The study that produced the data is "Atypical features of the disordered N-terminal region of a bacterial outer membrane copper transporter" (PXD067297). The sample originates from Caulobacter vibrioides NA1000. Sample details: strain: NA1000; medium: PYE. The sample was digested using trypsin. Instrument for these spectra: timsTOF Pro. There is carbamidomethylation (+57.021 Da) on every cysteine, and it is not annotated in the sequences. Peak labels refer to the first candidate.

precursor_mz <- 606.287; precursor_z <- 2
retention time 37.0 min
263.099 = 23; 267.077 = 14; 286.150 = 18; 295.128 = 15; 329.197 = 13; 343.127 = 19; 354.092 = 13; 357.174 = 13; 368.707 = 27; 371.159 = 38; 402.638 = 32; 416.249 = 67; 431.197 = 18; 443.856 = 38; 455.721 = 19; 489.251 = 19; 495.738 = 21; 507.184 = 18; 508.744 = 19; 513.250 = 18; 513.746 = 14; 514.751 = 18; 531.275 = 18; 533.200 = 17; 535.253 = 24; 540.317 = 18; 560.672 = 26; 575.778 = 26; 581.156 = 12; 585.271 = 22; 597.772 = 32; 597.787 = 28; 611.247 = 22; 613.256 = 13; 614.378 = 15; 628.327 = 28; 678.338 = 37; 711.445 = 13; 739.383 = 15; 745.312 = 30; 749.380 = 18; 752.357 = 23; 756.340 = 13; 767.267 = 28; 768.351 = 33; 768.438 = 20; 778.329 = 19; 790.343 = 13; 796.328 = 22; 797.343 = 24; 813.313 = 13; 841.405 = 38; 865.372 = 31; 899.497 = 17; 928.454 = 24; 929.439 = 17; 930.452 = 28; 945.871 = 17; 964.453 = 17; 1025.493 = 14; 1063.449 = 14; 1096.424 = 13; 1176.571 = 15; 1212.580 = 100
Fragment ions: 416.249 = y4; 531.275 = y5; 678.338 = y6; 841.405 = y7; 1025.493 = y9; 513.250 = y9^2; 796.328 = b6; 455.721 = y8-18^2; 597.772 = p-17^2
Peptide call: WPSYFDPATK - 99%
Modifications: none | Elemental formula: C59H78N12O16 | Calculated monoisotopic mass: 1210.5659 Da | Intensity explained: 18% | Cleavages seen: 5 of 9 | Organism: Caulobacter vibrioides | Neutral mass: 1210.559 Da | Order taken from the database: P2-S3, P7-K10